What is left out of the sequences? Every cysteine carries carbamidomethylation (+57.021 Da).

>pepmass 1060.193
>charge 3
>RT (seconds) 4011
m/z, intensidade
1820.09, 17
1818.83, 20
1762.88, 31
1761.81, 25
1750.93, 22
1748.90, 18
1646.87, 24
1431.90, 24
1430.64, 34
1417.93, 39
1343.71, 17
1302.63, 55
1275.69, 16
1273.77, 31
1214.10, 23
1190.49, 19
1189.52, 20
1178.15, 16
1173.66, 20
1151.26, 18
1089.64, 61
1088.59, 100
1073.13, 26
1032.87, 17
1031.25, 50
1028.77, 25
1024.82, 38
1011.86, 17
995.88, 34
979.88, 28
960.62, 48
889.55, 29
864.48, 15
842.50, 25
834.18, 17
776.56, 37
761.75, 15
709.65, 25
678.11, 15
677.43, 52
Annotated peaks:
  677.43 y_6
  776.56 y_7 +V
  889.55 y_8 +L
  960.62 y_9 +A
  1088.59 y_11 +GA
  1273.77 y_13 +GK
  1417.93 y_15 +GS
  709.65 y_15(2+)
  1748.90 y_18 +SED
  995.88 y_20(2+) +LQ
  979.88 y_28(3+)
  842.50 b_7
  1189.52 b_10 +VTF
  1302.63 b_11 +L
  1430.64 b_12 +Q
  1646.87 b_14 +SE
  1761.81 b_15 +D
  1818.83 b_16 +G
  1343.71 y_14-NH3
  1089.64 y_11+i
  1190.49 b_10+i
  1762.88 b_15+i
Assignment: ELAPRCN(+0.98)VTFLQSEDGSGKGAALVAAVTCR
Confidence: moderate, 80%

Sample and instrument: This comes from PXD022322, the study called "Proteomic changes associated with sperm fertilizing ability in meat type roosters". Source organism: Gallus gallus. Digestion of the proteins employed trypsin. Instrument used: LTQ Orbitrap Velos. Low-resolution MS/MS; allow 0.5 m/z on fragment masses.